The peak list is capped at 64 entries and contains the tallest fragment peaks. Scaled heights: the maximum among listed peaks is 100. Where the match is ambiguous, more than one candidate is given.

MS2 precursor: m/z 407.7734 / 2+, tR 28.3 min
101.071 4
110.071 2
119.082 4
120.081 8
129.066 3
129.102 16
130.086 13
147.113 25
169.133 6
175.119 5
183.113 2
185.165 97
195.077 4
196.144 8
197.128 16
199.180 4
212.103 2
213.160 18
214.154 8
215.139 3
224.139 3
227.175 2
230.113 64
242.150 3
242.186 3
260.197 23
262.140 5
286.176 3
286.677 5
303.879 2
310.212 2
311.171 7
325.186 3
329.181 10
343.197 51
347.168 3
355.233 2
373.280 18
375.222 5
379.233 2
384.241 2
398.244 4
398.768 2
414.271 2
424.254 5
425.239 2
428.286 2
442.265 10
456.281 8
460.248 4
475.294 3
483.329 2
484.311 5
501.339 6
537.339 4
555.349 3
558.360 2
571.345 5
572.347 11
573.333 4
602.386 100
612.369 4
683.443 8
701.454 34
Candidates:
1. LVTQIIK	99%
Modified residues: none | Share of listed intensity explained: 81% | Bond coverage: 6 of 6 | From protein: Intermembrane lipid transfer protein VPS13A (VPS13A, Q96RL7) | Position in protein: 143-149 | Species: Homo sapiens | Neutral mass: 813.532 Da
Peaks accounted for: imm(Q) 101.071; y_1-H2O 129.102; y_1-NH3 130.086; y_1 147.113; a_2 185.165; II-CO internal 199.180; TQ-H2O internal 212.103; b_2 213.160; QI-CO internal 214.154; II internal 227.175; TQ internal 230.113; QI internal 242.150; y_2-H2O 242.186; y_2 260.197; VTQ-H2O internal 311.171; TQI-H2O internal 325.186; VTQ internal 329.181; TQI internal 343.197; QII internal 355.233; y_3 373.280; precursor-H2O^2+ 398.768; a_4 414.271; b_4-H2O 424.254; b_4-NH3 425.239; b_4 442.265; TQII internal 456.281; y_4-H2O 483.329; y_4-NH3 484.311; y_4 501.339; b_5-H2O 537.339; b_5 555.349; y_5 602.386; y_6-H2O 683.443; y_6 701.454

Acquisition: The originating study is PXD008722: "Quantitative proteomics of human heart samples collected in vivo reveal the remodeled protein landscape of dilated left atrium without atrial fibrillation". Sample: Homo sapiens. Conditions of this sample: material: right atrium biopsy; clinical group: mitral valve regurgitation; fraction: 4. Digestion: trypsin. Instrument used: Q Exactive. Fragmentation used: HCD.